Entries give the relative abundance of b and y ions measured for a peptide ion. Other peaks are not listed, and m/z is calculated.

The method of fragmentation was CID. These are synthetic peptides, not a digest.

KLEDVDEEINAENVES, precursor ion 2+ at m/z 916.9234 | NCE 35
x=334.1609 y=15 "y3"
x=371.2289 y=22 "b3"
x=448.2038 y=34 "y4"
x=486.2558 y=32 "b4"
x=536.2639 y=2 "b9^2"
x=577.2464 y=32 "y5"
x=585.3243 y=107 "b5"
x=593.2853 y=2 "b10^2"
x=628.8039 y=16 "b11^2"
x=648.2835 y=48 "y6"
x=693.3252 y=41 "b12^2"
x=700.3512 y=85 "b6"
x=750.3466 y=142 "b13^2"
x=762.3264 y=195 "y7"
x=799.8809 y=999 "b14^2"
x=829.3938 y=143 "b7"
x=864.4022 y=385 "b15^2"
x=875.4105 y=105 "y8"
x=958.4364 y=175 "b8"
x=1004.4531 y=60 "y9"
x=1071.5204 y=498 "b9"
x=1133.4957 y=40 "y10"
x=1185.5634 y=164 "b10"
x=1248.5226 y=71 "y11"
x=1256.6005 y=191 "b11"
x=1347.5911 y=13 "y12"
x=1385.6431 y=214 "b12"
x=1462.6180 y=14 "y13"
x=1499.6860 y=74 "b13"
x=1591.6605 y=10 "y14"
x=1598.7544 y=149 "b14"

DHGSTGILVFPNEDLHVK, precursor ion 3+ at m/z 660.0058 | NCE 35
x=199.0770 y=1 "b4^2"
x=246.1812 y=17 "y2"
x=253.0931 y=34 "b2"
x=278.1115 y=1 "b6^2"
x=306.1792 y=2 "y5^2"
x=310.1146 y=7 "b3"
x=334.6536 y=6 "b7^2"
x=383.2401 y=25 "y3"
x=391.1956 y=113 "b8^2"
x=397.1466 y=6 "b4"
x=427.7220 y=17 "y7^2"
x=440.7298 y=210 "b9^2"
x=476.2484 y=541 "y8^2"
x=496.3242 y=60 "y4"
x=498.1943 y=6 "b5"
x=514.2640 y=84 "b10^2"
x=549.7825 y=687 "y9^2"
x=555.2158 y=20 "b6"
x=562.7904 y=9 "b11^2"
x=599.3168 y=59 "y10^2"
x=611.3511 y=35 "y5"
x=619.8118 y=2 "b12^2"
x=668.2998 y=173 "b7"
x=684.3331 y=13 "b13^2"
x=712.4008 y=3 "y12^2"
x=740.3937 y=36 "y6"
x=741.8466 y=29 "b14^2"
x=781.3839 y=414 "b8"
x=791.4354 y=14 "y14^2"
x=798.3887 y=12 "b15^2"
x=834.9514 y=17 "y15^2"
x=854.4366 y=101 "y7"
x=863.4622 y=218 "y16^2"
x=866.9181 y=59 "b16^2"
x=880.4523 y=587 "b9"
x=916.4523 y=90 "b17^2"
x=951.4894 y=999 "y8"
x=1027.5208 y=244 "b10"
x=1098.5579 y=270 "y9"
x=1124.5735 y=1 "b11"
x=1197.6262 y=36 "y10"
x=1238.6165 y=1 "b12"
x=1310.7103 y=3 "y11"
x=1367.6591 y=1 "b13"
x=1480.8158 y=1 "y13"
x=1482.6859 y=1 "b14"
x=1595.7700 y=1 "b15"

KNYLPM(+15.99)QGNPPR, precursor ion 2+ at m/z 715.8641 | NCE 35
x=243.1452 y=40 "b2"
x=272.1717 y=16 "y2"
x=369.2245 y=168 "y3"
x=382.1940 y=18 "b6^2"
x=406.2085 y=25 "b3"
x=408.1951 y=9 "y7^2"
x=446.2233 y=2 "b7^2"
x=456.7214 y=102 "y8^2"
x=483.2674 y=21 "y4"
x=513.2635 y=174 "y9^2"
x=519.2925 y=194 "b4"
x=540.2889 y=67 "y5"
x=580.2819 y=9 "b10^2"
x=594.7952 y=16 "y10^2"
x=616.3453 y=14 "b5"
x=651.8166 y=159 "y11^2"
x=668.3475 y=40 "y6"
x=763.3807 y=10 "b6"
x=815.3829 y=26 "y7"
x=891.4393 y=24 "b7"
x=912.4356 y=999 "y8"
x=948.4608 y=8 "b8"
x=1025.5197 y=152 "y9"
x=1062.5037 y=138 "b9"
x=1159.5564 y=7 "b10"
x=1188.5830 y=96 "y10"
x=1256.6093 y=4 "b11"
x=1302.6260 y=100 "y11"

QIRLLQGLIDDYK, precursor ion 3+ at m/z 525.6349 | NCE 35
x=199.6292 y=6 "b3^2"
x=242.1499 y=23 "b2"
x=256.1712 y=1 "b4^2"
x=270.6187 y=2 "y4^2"
x=310.1761 y=502 "y2"
x=312.7132 y=29 "b5^2"
x=327.1607 y=75 "y5^2"
x=376.7425 y=149 "b6^2"
x=383.7027 y=49 "y6^2"
x=398.2510 y=24 "b3"
x=405.2532 y=81 "b7^2"
x=412.2134 y=100 "y7^2"
x=425.2031 y=47 "y3"
x=461.7953 y=231 "b8^2"
x=476.2427 y=73 "y8^2"
x=511.3351 y=36 "b4"
x=518.3373 y=77 "b9^2"
x=532.7848 y=5 "y9^2"
x=540.2300 y=240 "y4"
x=575.8508 y=15 "b10^2"
x=624.4191 y=999 "b5"
x=633.3643 y=223 "b11^2"
x=653.3141 y=489 "y5"
x=667.3774 y=280 "y11^2"
x=714.8959 y=14 "b12^2"
x=723.9194 y=17 "y12^2"
x=752.4777 y=42 "b6"
x=766.3981 y=56 "y6"
x=809.4992 y=34 "b7"
x=823.4196 y=351 "y7"
x=922.5833 y=38 "b8"
x=951.4782 y=18 "y8"
x=1265.7212 y=1 "b11"

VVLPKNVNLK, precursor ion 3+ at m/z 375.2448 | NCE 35
x=147.1128 y=2 "y1"
x=199.1441 y=122 "b2"
x=237.1577 y=1 "y4^2"
x=260.1969 y=1 "y2"
x=269.1916 y=5 "b5^2"
x=294.1792 y=5 "y5^2"
x=312.2282 y=18 "b3"
x=358.2267 y=22 "y6^2"
x=406.7531 y=177 "y7^2"
x=409.2809 y=1 "b4"
x=432.7687 y=1 "b8^2"
x=463.2951 y=999 "y8^2"
x=473.3082 y=2 "y4"
x=489.3108 y=1 "b9^2"
x=512.8293 y=105 "y9^2"
x=537.3759 y=1 "b5"
x=587.3511 y=7 "y5"
x=651.4188 y=1 "b6"
x=715.4461 y=2 "y6"
x=750.4872 y=1 "b7"
x=812.4988 y=2 "y7"
x=864.5302 y=1 "b8"

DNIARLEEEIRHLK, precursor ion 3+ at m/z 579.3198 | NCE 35
x=199.1315 y=2 "y3^2"
x=230.0771 y=88 "b2"
x=260.1969 y=35 "y2"
x=277.1821 y=9 "y4^2"
x=333.7241 y=163 "y5^2"
x=342.1954 y=3 "b6^2"
x=343.1612 y=11 "b3"
x=397.2558 y=27 "y3"
x=398.2454 y=81 "y6^2"
x=406.7167 y=4 "b7^2"
x=414.1983 y=6 "b4"
x=462.7667 y=127 "y7^2"
x=471.2380 y=6 "b8^2"
x=527.2880 y=16 "y8^2"
x=553.3569 y=83 "y4"
x=570.2994 y=63 "b5"
x=583.8300 y=8 "y9^2"
x=592.3013 y=7 "b10^2"
x=661.8806 y=74 "y10^2"
x=666.4410 y=54 "y5"
x=670.3519 y=178 "b11^2"
x=683.3835 y=17 "b6"
x=697.3992 y=202 "y11^2"
x=738.8813 y=280 "b12^2"
x=753.9412 y=265 "y12^2"
x=795.4233 y=999 "b13^2"
x=795.4835 y=999 "y6"
x=810.9626 y=12 "y13^2"
x=812.4261 y=103 "b7"
x=924.5261 y=27 "y7"
x=941.4687 y=65 "b8"
x=1053.5687 y=13 "y8"
x=1070.5112 y=115 "b9"
x=1166.6528 y=5 "y9"
x=1183.5953 y=7 "b10"
x=1322.7539 y=4 "y10"
x=1339.6964 y=2 "b11"